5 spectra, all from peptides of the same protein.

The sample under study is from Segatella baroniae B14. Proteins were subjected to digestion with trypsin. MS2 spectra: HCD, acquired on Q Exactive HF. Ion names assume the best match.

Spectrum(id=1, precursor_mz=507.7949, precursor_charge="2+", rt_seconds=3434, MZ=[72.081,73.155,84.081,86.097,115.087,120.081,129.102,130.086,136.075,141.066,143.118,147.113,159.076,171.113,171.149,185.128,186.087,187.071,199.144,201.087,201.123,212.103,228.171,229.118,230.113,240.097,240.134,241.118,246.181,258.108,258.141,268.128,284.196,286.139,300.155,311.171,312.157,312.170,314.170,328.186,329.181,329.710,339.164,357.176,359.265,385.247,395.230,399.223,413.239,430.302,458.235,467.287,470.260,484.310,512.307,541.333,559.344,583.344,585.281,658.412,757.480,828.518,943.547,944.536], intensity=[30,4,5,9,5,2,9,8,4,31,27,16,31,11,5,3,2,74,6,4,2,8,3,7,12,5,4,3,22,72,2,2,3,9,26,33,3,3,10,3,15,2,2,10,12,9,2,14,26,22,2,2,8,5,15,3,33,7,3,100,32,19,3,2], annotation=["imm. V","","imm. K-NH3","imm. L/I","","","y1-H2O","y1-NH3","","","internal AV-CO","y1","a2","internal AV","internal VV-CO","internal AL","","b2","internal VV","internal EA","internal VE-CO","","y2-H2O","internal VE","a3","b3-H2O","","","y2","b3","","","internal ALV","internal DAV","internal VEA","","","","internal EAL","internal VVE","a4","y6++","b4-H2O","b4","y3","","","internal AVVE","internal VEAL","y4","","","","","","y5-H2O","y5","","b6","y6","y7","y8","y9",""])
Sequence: ADAVVEALVK
How sure: 0.99
Other candidates: -

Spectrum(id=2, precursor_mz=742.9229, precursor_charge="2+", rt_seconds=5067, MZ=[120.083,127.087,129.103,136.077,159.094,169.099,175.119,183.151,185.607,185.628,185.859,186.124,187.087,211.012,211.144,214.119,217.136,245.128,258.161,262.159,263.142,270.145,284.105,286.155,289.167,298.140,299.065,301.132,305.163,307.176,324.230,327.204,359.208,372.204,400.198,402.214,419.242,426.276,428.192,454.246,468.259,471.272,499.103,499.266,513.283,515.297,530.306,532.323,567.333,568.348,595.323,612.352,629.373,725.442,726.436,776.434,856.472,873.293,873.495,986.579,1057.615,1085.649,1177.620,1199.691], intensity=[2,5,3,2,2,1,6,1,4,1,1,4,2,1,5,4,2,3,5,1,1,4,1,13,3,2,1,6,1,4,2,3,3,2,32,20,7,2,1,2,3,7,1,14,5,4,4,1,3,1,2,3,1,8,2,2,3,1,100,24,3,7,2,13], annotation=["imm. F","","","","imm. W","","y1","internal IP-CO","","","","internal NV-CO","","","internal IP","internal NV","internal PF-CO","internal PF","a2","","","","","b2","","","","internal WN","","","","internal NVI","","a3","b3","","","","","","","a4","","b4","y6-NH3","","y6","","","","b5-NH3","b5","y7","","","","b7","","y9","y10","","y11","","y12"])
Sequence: VWNVIPFVGAGLGR
How sure: 0.99
Other candidates: -

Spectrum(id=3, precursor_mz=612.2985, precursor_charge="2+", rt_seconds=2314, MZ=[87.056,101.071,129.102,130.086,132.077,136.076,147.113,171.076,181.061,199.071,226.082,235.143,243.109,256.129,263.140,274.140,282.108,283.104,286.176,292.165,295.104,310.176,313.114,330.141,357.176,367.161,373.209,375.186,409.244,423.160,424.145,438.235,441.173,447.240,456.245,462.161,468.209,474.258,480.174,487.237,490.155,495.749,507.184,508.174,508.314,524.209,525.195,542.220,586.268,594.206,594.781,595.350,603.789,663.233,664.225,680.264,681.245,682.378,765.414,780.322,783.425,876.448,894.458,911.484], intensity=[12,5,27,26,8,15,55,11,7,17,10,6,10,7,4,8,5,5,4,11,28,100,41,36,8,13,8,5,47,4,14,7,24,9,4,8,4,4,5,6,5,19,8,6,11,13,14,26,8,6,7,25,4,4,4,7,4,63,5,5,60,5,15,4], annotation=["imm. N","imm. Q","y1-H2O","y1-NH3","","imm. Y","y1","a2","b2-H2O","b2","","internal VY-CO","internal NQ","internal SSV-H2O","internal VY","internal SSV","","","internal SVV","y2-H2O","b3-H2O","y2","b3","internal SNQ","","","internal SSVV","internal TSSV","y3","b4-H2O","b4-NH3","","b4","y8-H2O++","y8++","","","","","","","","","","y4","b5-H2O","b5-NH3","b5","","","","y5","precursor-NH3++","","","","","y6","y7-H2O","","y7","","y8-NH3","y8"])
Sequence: (pyro)-QSNQTSSVVYK
How sure: 0.99
Other candidates: -

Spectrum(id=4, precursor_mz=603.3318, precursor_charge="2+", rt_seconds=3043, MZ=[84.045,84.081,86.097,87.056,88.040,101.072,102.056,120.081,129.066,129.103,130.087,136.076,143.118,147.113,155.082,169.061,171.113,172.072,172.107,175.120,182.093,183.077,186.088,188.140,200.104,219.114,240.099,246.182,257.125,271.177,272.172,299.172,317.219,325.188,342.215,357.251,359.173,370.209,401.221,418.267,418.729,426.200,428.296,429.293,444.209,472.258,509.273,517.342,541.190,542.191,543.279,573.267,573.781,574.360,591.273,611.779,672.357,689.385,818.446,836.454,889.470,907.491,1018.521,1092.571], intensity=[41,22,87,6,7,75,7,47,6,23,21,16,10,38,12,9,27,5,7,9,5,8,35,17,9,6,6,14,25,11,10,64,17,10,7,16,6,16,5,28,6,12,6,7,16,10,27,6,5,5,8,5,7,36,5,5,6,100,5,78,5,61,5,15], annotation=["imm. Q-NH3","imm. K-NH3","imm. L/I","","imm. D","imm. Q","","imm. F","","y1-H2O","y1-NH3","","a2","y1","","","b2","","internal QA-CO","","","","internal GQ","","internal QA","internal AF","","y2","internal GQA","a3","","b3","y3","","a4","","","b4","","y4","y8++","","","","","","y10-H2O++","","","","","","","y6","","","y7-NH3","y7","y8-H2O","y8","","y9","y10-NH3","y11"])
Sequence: LGQAFDGVTAVK
How sure: 0.99
Other candidates: -

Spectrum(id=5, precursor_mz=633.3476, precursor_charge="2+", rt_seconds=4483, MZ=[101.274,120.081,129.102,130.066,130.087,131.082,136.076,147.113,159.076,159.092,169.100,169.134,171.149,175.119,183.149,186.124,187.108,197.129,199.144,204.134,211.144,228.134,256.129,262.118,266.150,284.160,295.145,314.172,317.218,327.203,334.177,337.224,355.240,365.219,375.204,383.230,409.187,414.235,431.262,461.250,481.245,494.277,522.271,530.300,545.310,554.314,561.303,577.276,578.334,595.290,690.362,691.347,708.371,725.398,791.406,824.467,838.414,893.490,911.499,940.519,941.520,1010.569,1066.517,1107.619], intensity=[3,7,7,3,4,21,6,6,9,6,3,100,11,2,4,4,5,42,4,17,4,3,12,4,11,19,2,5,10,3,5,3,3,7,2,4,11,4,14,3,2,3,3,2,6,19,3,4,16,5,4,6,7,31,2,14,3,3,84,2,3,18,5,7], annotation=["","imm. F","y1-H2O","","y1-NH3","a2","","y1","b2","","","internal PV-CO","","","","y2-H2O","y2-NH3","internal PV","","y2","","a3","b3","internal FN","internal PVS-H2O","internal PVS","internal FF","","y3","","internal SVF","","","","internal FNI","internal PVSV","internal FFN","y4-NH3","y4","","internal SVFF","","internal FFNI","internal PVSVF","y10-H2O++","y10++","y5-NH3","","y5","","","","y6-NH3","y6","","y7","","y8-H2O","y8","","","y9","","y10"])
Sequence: SAPVSVFFNIGK
How sure: 0.99
Other candidates: -
Probable co-eluting peptide: VVDLFTEWQK (2+, m/z 632.83): b2 199.144, b3 314.172, y3 461.250, y6 838.414, y8 1066.517

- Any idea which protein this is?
  Putative immunoreactive 42kD antigen PG33 (PBR_2058, D8DWM4).

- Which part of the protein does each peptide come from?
  VWNVIPFVGAGLGR (135-148), LGQAFDGVTAVK (184-195), QSNQTSSVVYK (268-278), SAPVSVFFNIGK (279-290), ADAVVEALVK (340-349).

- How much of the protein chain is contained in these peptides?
  Residues covered: 59; residues in the protein: 382; coverage: 15%.